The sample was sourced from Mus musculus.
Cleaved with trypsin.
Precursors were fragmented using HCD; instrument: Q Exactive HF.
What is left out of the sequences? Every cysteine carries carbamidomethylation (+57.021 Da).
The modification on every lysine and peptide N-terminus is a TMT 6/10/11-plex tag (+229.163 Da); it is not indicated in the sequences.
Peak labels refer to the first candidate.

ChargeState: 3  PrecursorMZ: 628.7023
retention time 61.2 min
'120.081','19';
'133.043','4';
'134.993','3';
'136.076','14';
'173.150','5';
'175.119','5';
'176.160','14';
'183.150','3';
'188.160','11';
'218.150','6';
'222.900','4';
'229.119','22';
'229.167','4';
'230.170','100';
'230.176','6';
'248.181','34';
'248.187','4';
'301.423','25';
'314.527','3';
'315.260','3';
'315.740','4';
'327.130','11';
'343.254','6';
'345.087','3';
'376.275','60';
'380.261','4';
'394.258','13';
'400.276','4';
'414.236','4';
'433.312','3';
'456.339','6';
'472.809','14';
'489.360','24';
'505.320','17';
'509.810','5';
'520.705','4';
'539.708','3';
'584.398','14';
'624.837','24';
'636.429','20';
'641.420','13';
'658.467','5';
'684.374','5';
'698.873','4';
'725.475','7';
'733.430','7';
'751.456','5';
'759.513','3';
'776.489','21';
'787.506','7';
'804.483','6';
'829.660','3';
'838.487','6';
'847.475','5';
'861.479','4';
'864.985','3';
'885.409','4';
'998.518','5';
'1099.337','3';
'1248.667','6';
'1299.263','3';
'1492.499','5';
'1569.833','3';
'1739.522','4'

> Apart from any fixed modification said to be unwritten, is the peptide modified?
Negative.

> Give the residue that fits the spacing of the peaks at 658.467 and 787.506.
A residue mass of 129.043, that of glutamate (E), matches the observed gap of 129.039.

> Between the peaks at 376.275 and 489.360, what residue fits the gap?
Spacing 113.085 -> leucine or isoleucine (L/I), residue mass 113.084.

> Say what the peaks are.
- 376.275: y1
- 489.360: y2
- 636.429: y3
- 751.456: y4
- 838.487: y5
- 998.518: y6
- 658.467: b2
- 787.506: b3
- 394.258: b3++
- 1248.667: b7
- 624.837: b7++
- 759.513: a3
- 120.081: immonium F
- 133.043: immonium C(cam)
- 230.170: whole tag

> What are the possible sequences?
KAEVCSDFLK
Certainty: 99%
Probably co-isolated: LLQGYHPNDIEK/3 at m/z 629.03, with b2 456.339, y2 505.320, b3 584.398, b4 641.420, y4 733.430, b5 804.483, y5 847.475